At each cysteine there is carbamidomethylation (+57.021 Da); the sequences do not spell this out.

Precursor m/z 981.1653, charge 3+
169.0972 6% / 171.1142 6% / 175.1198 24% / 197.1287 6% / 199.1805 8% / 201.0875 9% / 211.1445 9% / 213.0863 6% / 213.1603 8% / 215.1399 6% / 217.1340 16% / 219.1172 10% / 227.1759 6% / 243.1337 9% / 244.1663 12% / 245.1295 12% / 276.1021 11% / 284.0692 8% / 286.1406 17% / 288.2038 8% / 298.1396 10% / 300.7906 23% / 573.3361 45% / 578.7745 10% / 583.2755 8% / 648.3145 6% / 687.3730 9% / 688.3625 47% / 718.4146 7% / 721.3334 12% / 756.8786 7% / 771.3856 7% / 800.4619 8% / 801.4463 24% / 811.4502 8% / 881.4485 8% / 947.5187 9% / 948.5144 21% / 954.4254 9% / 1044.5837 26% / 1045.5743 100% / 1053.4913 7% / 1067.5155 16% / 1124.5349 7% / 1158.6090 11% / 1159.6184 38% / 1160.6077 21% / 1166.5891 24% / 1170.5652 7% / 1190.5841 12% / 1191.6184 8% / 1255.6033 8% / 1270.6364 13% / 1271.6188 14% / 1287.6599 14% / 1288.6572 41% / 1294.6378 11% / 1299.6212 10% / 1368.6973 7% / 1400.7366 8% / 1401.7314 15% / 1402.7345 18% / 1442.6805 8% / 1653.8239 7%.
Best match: LGDPAEYAHLVQM[+15.9949]VIENPFLN[+0.9840]GEVIR
Estimated probability: 99%
Elemental formula: C132H205N33O41S; Calculated monoisotopic mass: 2940.4691 Da; Error: +1.7 ppm; Explained intensity: 66%; Bond coverage: 18 of 25; Taxon: Rattus norvegicus; Stretches of unproven order: L1-G2, P4-E6, Y7-H9, G22-V24
Peak annotations: 1045.5743 [y(9)]; 688.3625 [y(6)]; 573.3361 [y(5)]; 1288.6572 [y(11)]; 1159.6184 [y(10)]; 175.1198 [y(1)]; 1166.5891 [b(11)]; 801.4463 [y(7)]; 948.5144 [y(8)]; 1402.7345 [y(12) isotope]; 286.1406 [b(3)]; 217.1340 [int PF-CO]; 1067.5155 [b(10)]; 1401.7314 [y(12)]; 1271.6188 [y(11)-NH3]; 1270.6364 [y(11)-H2O]; 245.1295 [int PF]; 721.3334 [b(13)++]; 276.1021 [int QM[+15.9949]]; 1294.6378 [b(12)]; 298.1396 [int PAE]; 954.4254 [b(9)]; 243.1337 [int IE]; 201.0875 [int AE]; 288.2038 [y(2)]; 583.2755 [b(6)]; 213.1603 [int LV]; 1653.8239 [b(15)]; 215.1399 [int IE-CO]; 169.0972 [int PA]; 213.0863 [int DP]; 171.1142 [b(2)]

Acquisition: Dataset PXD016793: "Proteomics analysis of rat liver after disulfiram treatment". The sample analysed here came from Rattus norvegicus. Recorded for this sample: strain: Sprague-Dawley; material: liver; treatment: none (standard diet alone); dose: 0 mg/kg body weight; medium: standard diet; time: 12 weeks. The sample was digested using trypsin. Acquisition details: instrument Q Exactive, fragmentation HCD.